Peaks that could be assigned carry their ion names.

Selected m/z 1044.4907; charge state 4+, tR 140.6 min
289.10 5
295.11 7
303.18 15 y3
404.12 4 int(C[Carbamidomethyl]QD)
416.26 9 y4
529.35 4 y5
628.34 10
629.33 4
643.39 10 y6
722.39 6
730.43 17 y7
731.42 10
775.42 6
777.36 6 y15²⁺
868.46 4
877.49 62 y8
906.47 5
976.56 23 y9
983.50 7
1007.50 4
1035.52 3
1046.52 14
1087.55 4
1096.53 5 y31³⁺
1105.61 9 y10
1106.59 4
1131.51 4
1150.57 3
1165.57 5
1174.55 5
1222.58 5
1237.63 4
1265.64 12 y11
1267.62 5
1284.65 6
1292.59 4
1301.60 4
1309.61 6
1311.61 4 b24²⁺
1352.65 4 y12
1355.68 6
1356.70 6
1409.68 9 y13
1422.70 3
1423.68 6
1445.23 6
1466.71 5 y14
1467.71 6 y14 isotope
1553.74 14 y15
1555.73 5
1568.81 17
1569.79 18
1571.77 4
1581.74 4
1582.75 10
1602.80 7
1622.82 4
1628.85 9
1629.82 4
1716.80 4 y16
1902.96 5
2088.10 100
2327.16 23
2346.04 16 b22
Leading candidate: VVC[Carbamidomethyl]QDTGQPSIGHHM[Oxidation]GPLETGQIYSGGSC[Carbamidomethyl]EVFSNLIGAR, 0.90
Elemental formula: C176H276N52O60S3
Monoisotopic mass: 4173.9306 Da
Error: +0.7 ppm
Protein: Putative cytosolic purine 5-nucleotidase (A0A3Q0KP95)
Position in protein: 291-329
Measured neutral mass: 4173.934 Da

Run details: Source species: Schistosoma mansoni. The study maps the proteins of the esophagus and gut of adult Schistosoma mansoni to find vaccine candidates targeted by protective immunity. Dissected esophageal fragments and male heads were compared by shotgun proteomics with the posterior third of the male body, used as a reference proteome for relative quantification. Experimental condition: material: male posterior third (back end); time: adult, 45 days after mouse infection; sex: male. Digestion was done with trypsin.